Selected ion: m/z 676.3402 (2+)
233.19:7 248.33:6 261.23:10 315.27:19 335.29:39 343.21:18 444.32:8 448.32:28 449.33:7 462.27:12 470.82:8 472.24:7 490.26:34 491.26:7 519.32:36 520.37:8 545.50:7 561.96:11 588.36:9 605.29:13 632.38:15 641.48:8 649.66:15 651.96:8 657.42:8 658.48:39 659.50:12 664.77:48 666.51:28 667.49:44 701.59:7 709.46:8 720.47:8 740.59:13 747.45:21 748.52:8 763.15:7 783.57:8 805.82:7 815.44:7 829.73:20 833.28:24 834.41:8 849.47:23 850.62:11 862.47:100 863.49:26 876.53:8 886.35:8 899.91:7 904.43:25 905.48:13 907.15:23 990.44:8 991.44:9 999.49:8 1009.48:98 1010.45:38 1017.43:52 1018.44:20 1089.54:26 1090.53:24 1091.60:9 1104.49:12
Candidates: {"GGDLFDDIALSTK": "high, 99%"}
Modified residues: none
Elemental formula: C59H94N14O22
Monoisotopic mass: 1350.6667 Da
Intensity explained: 64%
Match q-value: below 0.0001
Observed mass: 1350.666 Da
Stretches of unproven order: G1-D3, T12-K13
What each peak is: 248.33 is y2, 335.29 is y3, 448.32 is y4, 519.32 is y5, 632.38 is y6, 747.45 is y7, 862.47 is y8, 1009.48 is y9, 561.96 is y10²⁺, 343.21 is b4, 490.26 is b5, 605.29 is b6, 833.28 is b8, 904.43 is b9, 1017.43 is b10, 1104.49 is b11, 472.24 is b5-H2O, 815.44 is b8-H2O, 886.35 is b9-H2O, 999.49 is b10-H2O, 315.27 is a4, 462.27 is a5, 667.49 is p-H2O²⁺, 449.33 is y4 M+1, 491.26 is b5 M+1, 520.37 is y5 M+1, 748.52 is y7 M+1, 834.41 is b8 M+1, 863.49 is y8 M+1, 905.48 is b9 M+1, 1010.45 is y9 M+1, 1018.44 is b10 M+1

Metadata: The sample under study is from Magallana gigas. Recorded for this sample: material: gill mitochondria; extract: phosphoprotein-enriched mitochondrial proteins. The digesting enzyme was trypsin. Low-resolution MS/MS; allow 0.5 m/z on fragment masses.